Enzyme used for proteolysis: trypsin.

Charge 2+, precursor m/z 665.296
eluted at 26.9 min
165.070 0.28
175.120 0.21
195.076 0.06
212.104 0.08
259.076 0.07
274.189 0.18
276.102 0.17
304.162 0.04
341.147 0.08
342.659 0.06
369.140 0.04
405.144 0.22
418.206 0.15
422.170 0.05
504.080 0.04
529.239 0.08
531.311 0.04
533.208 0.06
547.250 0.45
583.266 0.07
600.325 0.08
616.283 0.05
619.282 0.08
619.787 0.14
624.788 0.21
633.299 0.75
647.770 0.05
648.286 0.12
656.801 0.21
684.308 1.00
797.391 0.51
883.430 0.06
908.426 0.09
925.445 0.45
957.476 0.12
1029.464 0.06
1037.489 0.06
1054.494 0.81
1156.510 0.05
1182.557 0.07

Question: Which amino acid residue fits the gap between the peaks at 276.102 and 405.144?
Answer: The distance between the peaks is 129.042, which fits the residue mass of glutamate (E), 129.043.

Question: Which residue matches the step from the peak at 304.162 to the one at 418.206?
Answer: The residue matching the gap of 114.044 is asparagine (N), residue mass 114.043.

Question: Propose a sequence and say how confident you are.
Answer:
1. M[+15.9949]QEQLHENER (very strong)

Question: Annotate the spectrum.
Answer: y5 684.31 | y8 1054.49 | precursor-CH4SO 2+ 633.30 | y6 797.39 | y7 925.45 | y4 547.25 | b3 405.14 | y1 175.12 | b2 276.10 | y3 418.21 | y7-NH3 908.43 | y4-H2O 529.24 | b2-CH4SO 212.10 | b3-CH4SO 341.15 | y9 1182.56 | b2-NH3 259.08 | y9-NH3 2+ 583.27 | y5 2+ 342.66 | b4 533.21 | y2 304.16

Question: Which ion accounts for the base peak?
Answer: The identity of the m/z 684.308 peak is y5: the last 5 residues (HENER), charge 1+.

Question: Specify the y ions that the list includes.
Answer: y1, y2, y3, y4, y5, y6, y7, y8 and y9.

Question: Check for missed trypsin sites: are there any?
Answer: Zero.